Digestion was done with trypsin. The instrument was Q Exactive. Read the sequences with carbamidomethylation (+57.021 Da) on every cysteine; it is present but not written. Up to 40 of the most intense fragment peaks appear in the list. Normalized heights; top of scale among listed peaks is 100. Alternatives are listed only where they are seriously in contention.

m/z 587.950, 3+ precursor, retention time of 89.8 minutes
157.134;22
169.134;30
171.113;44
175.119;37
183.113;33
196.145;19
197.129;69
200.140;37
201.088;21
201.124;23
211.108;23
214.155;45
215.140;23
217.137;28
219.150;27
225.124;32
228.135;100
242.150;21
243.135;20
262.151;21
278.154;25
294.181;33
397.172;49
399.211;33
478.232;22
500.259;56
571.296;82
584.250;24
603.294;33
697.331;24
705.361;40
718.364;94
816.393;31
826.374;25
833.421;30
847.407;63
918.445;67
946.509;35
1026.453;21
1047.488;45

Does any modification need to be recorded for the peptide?
Modifications to report: none.

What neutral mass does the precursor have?
The m/z less the proton mass (1.00728), all multiplied by 3, is 1760.828 Da.

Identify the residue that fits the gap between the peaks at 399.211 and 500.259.
Peak-to-peak difference 101.048; matches threonine (T), residue mass 101.048.

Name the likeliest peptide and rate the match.
QLGDMGLEAEFATHSR [99%]

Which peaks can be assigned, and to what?
m/z 171.11: int(LG)
m/z 175.12: y1
m/z 201.09: int(EA)
m/z 214.16: a2
m/z 215.14: int(LE-28)
m/z 225.12: b2-17
m/z 242.15: b2
m/z 243.14: int(LE)
m/z 262.15: y2
m/z 397.17: b4-17
m/z 399.21: y3
m/z 500.26: y4
m/z 571.30: y5
m/z 584.25: b6-18
m/z 697.33: b7-18
m/z 718.36: y6
m/z 826.37: b8-18
m/z 847.41: y7
m/z 918.45: y8
m/z 1026.45: b10-18
m/z 1047.49: y9

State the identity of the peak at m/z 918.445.
Assignment for m/z 918.445: y8, i.e. the last 8 residues (AEFATHSR), charge 1+.

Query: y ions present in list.
y1, y2, y3, y4, y5, y6, y7, y8 and y9.

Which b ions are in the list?
b2.